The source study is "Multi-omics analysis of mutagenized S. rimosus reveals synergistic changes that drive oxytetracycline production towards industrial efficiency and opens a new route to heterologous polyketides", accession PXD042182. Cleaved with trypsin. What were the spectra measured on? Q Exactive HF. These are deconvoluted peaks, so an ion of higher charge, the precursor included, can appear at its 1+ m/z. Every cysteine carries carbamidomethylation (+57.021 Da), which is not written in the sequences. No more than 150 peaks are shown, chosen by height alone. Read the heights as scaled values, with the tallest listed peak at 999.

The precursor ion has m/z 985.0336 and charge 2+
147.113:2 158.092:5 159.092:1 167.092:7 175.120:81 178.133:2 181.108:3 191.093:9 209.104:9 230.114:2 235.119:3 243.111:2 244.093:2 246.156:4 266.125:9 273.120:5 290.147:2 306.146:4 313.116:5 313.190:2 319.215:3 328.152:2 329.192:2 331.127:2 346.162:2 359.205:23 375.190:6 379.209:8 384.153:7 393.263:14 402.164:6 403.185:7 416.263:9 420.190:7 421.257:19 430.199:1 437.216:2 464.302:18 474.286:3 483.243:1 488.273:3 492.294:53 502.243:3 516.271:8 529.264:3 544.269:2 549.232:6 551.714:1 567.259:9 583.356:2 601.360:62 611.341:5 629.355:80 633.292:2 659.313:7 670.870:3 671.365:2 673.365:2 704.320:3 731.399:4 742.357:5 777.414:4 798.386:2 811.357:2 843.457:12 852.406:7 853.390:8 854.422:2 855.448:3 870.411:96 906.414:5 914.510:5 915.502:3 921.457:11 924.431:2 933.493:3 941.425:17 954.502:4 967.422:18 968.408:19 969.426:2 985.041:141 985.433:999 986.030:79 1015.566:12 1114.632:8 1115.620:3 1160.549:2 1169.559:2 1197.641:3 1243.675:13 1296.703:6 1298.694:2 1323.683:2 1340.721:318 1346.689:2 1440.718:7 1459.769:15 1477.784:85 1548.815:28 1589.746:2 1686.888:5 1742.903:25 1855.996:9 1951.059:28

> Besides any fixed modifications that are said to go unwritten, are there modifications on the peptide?
None.

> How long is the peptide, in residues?
Number of residues: 19.

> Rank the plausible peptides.
ILGHAHPEVTAAVQEAVAR
How sure: 0.99

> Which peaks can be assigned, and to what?
175.120 [y1], 246.156 [y2], 416.263 [y4], 673.365 [y6], 843.457 [y8], 914.510 [y9], 1015.566 [y10], 1114.632 [y11], 1243.675 [y12], 1340.721 [y13], 670.870 [y13(2+)], 1477.784 [y14], 1548.815 [y15], 1742.903 [y17], 1855.996 [y18], 421.257 [b4], 492.294 [b5], 629.355 [b6], 855.448 [b8], 954.502 [b9], 1197.641 [b12], 1296.703 [b13], 777.414 [b15(2+)], 158.092 [y1-NH3], 1323.683 [y13-NH3], 1459.769 [y14-H2O], 474.286 [b5-H2O], 611.341 [b6-H2O], 393.263 [a4], 464.302 [a5], 601.360 [a6], 985.041 [p(2+)], 181.108 [internal HA-CO], 209.104 [internal HA], 235.119 [internal HP], 266.125 [internal GHA], 346.162 [internal HAH], 379.209 [internal LGHA], 403.185 [internal GHAH]

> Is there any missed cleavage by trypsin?
None present.

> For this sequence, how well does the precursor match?
The calculated value is m/z 985.0343, and the resulting error is -0.7 ppm.

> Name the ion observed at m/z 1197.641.
The signal at m/z 1197.641 corresponds to b12, namely the first 12 residues (ILGHAHPEVTAA), charge 1+.

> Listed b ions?
b4, b5, b6, b8, b9, b12, b13 and b15.